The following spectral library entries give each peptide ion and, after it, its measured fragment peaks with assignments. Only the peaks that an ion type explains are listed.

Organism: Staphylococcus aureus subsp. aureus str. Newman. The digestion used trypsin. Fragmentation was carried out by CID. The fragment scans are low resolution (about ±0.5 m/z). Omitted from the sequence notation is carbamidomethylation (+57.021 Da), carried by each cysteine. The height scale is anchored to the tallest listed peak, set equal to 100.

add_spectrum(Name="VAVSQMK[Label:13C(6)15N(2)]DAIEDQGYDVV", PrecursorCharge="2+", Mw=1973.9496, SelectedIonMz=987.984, peaks=[
    (591.2, 6.9, "b11^2+"),
    (616.4, 5.6, "b6"),
    (680.5, 5.8, "y6"),
    (712.5, 12.3, "b13^2+"),
    (752.5, 10.5, "b7"),
    (795.6, 26.0, "y7"),
    (822.6, 8.5, "b15^2+"),
    (867.7, 5.6, "b8"),
    (880.0, 100.0, "b16^2+"),
    (920.7, 27.9, "b9-18"),
    (924.6, 25.0, "y8"),
    (929.6, 40.4, "b17^2+ or y17-18^2+"),
    (938.6, 26.4, "b9"),
    (1037.7, 12.0, "y9"),
    (1051.6, 85.0, "b10"),
    (1180.6, 47.3, "b11"),
    (1295.9, 20.0, "b12"),
    (1359.7, 8.8, "y12"),
    (1423.9, 23.5, "b13"),
    (1480.9, 9.6, "b14"),
    (1644.1, 5.7, "b15")
])
Estimated confidence: 0.99

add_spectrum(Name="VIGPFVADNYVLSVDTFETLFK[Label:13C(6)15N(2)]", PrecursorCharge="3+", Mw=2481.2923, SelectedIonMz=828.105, peaks=[
    (516.4, 17.8, "y4"),
    (588.4, 20.8, "b11^2+"),
    (613.3, 20.7, "b6"),
    (645.2, 29.4, "b12^2+"),
    (654.5, 18.0, "y11^2+"),
    (679.5, 46.9, "b13-18^2+"),
    (688.7, 29.0, "b13^2+"),
    (729.3, 42.4, "b14-18^2+"),
    (792.5, 22.3, "y6"),
    (893.6, 18.0, "y7"),
    (1008.7, 100.0, "y8"),
    (1009.6, 18.8, "y8 isotope"),
    (1076.6, 55.1, "b10"),
    (1077.6, 15.1, "b10 isotope"),
    (1107.5, 20.3, "y19^2+ or y9"),
    (1136.0, 26.1, "y20^2+"),
    (1164.9, 29.3, "b21^2+"),
    (1175.8, 34.4, "b11"),
    (1176.7, 16.6, "b11 isotope"),
    (1194.7, 25.6, "y10")
])
Estimated confidence: 0.99

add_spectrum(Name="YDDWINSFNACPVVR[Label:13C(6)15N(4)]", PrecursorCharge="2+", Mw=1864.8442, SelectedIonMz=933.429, peaks=[
    (480.4, 34.6, "y4"),
    (530.4, 6.5, "y9^2+"),
    (552.2, 6.2, "a4"),
    (580.3, 10.3, "b4"),
    (640.4, 30.3, "y5"),
    (665.5, 12.2, "a5"),
    (693.5, 13.3, "b5 or y6-18"),
    (711.5, 15.9, "y6"),
    (807.5, 7.1, "b6"),
    (825.6, 52.7, "y7"),
    (877.5, 5.9, "b7-17"),
    (972.6, 25.6, "y8"),
    (1041.6, 9.0, "b8 or y9-18"),
    (1059.6, 40.6, "y9"),
    (1155.6, 13.9, "b9"),
    (1156.8, 8.0, "b9 isotope"),
    (1173.7, 100.0, "y10"),
    (1209.7, 7.5, "b10-17"),
    (1226.6, 15.5, "b10"),
    (1286.8, 24.8, "y11"),
    (1386.7, 18.8, "b11"),
    (1582.8, 7.0, "b13"),
    (1664.9, 5.5, "b14-17")
])
Estimated confidence: 0.99

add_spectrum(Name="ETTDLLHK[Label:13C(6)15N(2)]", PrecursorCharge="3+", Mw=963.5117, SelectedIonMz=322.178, peaks=[
    (213.1, 11.1, "b2-18"),
    (259.6, 42.6, "y4^2+"),
    (304.1, 100.0, "a3"),
    (367.7, 65.7, "y6^2+")
])
Estimated confidence: 0.99

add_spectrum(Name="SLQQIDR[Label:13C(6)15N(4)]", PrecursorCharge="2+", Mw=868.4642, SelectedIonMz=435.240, peaks=[
    (173.1, 32.6, "a2"),
    (185.1, 5.2, "y1"),
    (201.1, 23.9, "b2"),
    (300.1, 19.9, "y2"),
    (329.2, 9.7, "b3"),
    (335.2, 91.9, "y5^2+"),
    (391.7, 5.4, "y6^2+"),
    (413.3, 22.8, "y3"),
    (426.4, 35.8, "p-18^2+"),
    (457.3, 8.3, "b4"),
    (541.3, 63.4, "y4"),
    (542.4, 1.2, "y4 isotope"),
    (553.4, 3.5, "b5-17"),
    (570.3, 12.1, "b5"),
    (652.4, 9.3, "y5-17"),
    (668.5, 5.6, "b6-17"),
    (669.4, 100.0, "y5"),
    (685.4, 4.6, "b6")
])
Estimated confidence: 0.99